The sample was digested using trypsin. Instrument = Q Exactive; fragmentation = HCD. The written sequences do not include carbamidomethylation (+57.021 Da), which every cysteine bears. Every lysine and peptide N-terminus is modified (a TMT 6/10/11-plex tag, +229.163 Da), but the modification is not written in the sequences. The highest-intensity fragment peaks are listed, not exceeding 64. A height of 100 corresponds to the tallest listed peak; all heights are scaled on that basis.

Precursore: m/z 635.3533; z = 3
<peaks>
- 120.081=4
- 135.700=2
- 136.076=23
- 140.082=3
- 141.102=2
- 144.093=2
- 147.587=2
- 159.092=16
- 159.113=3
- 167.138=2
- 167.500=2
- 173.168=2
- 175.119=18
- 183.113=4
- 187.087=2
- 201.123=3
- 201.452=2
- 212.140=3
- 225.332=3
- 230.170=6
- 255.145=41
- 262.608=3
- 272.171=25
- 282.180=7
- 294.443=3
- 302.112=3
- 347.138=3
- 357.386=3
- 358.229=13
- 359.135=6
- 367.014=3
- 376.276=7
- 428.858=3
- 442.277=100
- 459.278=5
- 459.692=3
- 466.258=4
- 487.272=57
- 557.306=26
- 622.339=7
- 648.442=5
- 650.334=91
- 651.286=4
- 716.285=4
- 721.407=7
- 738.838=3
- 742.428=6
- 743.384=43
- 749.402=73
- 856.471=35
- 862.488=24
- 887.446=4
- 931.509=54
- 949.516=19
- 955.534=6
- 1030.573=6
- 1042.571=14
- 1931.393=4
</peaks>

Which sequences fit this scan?
  QEYVLSVLWDGLPR [0.99]

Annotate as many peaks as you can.
136.076 = imm Y, 159.092 = imm W, 175.119 = y1, 183.113 = int LS-H2O, 201.123 = int LS, 230.170 = tag ion, 255.145 = y2-NH3, 272.171 = y2, 302.112 = int WD, 358.229 = b1, 359.135 = int WDG, 442.277 = y4, 459.278 = a2, 487.272 = b2, 557.306 = y5, 622.339 = a3, 650.334 = b3, 721.407 = a4, 743.384 = y6, 749.402 = b4, 856.471 = y7, 862.488 = b5, 931.509 = b6-H2O, 949.516 = b6, 955.534 = y8, 1030.573 = b7-H2O, 1042.571 = y9

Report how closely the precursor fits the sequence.
By calculation the m/z is 635.3542, which means an error of -1.3 ppm.

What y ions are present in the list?
y1, y2, y4, y5, y6, y7, y8 and y9.

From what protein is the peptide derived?
Tyrosine-protein kinase Fes/Fps (FES, P07332), residues 489 to 502.